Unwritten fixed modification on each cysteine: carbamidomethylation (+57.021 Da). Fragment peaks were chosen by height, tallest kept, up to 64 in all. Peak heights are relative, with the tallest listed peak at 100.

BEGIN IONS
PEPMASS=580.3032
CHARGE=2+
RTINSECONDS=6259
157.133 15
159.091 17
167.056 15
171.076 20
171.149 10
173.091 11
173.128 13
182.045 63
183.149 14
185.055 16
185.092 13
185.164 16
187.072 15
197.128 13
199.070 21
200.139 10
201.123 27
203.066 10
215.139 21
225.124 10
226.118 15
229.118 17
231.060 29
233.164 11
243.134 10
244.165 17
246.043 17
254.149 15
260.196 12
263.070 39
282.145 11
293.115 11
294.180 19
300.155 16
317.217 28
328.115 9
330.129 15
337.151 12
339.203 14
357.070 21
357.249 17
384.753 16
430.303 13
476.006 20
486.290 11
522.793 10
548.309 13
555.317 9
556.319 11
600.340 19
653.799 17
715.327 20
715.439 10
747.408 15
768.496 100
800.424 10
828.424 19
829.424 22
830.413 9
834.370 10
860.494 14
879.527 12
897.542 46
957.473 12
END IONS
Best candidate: DM[+15.9949]EPQLIGLK
Assignment confidence: 99%
Mods: oxidation on M2 | Elemental formula: C50H86N12O17S | Explained intensity: 29% | Bonds covered: 6 of 9 | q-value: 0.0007 | From protein: 33 kDa chaperonin (hslO, O67810) | Position in protein: 245-254 | Organism: Aquifex aeolicus | Neutral mass: 1158.592 Da | Residues whose order the peaks leave open: P4-L6, L9-K10
Ion assignments:
ion	m/z
y_2	260.196
y_3	317.217
y_4	430.303
y_7	768.496
y_7²⁺	384.753
y_8	897.542
y_9²⁺	522.793
b_2	263.070
y_8-H2O	879.527
b_2-CH4SO	199.070
b_3-CH4SO	328.115
precursor-CH4SO²⁺	548.309
PQL internal	339.203

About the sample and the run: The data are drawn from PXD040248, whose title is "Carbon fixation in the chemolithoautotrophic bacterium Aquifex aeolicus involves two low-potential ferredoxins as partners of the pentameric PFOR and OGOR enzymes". Taxonomy: Aquifex aeolicus. Conditions of this sample: strain: VF5; material: cells; medium: SME mineral medium with thiosulfate under H2/CO2; time: late exponential phase; extract: total protein extract (5% SDS), S-Trap digestion. The enzyme used for digestion was trypsin. The spectra come from Q Exactive, and fragmentation was by HCD.